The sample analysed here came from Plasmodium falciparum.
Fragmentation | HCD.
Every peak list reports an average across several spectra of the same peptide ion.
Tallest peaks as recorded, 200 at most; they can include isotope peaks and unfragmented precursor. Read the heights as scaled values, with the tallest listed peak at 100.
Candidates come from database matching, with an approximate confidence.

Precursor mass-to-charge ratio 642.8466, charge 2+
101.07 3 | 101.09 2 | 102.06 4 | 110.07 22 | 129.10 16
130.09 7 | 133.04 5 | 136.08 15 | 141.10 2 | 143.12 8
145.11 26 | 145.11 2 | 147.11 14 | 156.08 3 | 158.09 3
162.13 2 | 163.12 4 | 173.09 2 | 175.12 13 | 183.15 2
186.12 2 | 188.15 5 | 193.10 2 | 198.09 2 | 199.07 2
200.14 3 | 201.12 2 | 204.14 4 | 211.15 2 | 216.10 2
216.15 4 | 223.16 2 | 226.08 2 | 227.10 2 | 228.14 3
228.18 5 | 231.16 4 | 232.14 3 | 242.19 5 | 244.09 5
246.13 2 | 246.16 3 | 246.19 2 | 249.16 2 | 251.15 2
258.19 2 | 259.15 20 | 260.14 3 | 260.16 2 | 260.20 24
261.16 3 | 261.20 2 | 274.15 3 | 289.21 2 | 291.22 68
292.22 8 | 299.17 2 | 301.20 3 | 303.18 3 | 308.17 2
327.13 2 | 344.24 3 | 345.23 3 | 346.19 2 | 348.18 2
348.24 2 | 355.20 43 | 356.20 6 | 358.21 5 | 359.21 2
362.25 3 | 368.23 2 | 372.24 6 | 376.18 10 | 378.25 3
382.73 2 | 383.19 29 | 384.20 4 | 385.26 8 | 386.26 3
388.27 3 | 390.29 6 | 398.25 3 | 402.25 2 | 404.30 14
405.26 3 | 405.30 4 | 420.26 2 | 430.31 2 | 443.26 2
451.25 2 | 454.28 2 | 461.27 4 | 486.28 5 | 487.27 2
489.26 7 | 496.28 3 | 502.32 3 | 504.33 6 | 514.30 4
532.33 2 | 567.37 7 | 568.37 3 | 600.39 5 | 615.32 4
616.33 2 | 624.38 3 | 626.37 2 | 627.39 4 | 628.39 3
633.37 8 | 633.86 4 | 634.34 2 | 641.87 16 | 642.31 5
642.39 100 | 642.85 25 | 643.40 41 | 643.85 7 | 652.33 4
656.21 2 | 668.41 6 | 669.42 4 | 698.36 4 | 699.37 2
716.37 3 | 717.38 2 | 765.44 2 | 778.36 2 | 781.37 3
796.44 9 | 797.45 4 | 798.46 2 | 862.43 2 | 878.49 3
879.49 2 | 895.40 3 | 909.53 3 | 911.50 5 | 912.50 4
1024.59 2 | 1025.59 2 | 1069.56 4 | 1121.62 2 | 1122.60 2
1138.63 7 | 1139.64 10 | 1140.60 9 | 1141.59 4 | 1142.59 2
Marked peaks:
| m/z | ion |
|---|---|
| 291.22 | y1 +K(itraq4) |
| 390.29 | y2 +V |
| 504.33 | y3 +N |
| 633.37 | y4 +E |
| 796.44 | y5 +Y |
| 909.53 | y6 +I |
| 1069.56 | y7 +C(cam) |
| 216.15 | b1 +(itraq4)-A |
| 376.18 | b2 +C(cam) |
| 489.26 | b3 +I |
| 652.33 | b4 +Y |
| 781.37 | b5 +E |
| 188.15 | a1 |
| 348.18 | a2 |
| 461.27 | a3 |
| 634.34 | precursor-NH3++ |
| 642.85 | precursor++ |
| 102.06 | Imm-E |
| 133.04 | Imm-C(cam) |
| 136.08 | Imm-Y |
| 145.11 | tag ion |
| 292.22 | y1 isotope |
| 797.45 | y5 isotope |
| 798.46 | y5 2nd isotope |
Ranked matches:
1. (itraq4)-AC(cam)IYENVK(itraq4) - 0.99
Molecular formula: C51[13C]6H93N13[15N]2O16S
Theoretical neutral mass: 1283.6787 Da
Bond coverage: 7 of 7
Order taken from the database: none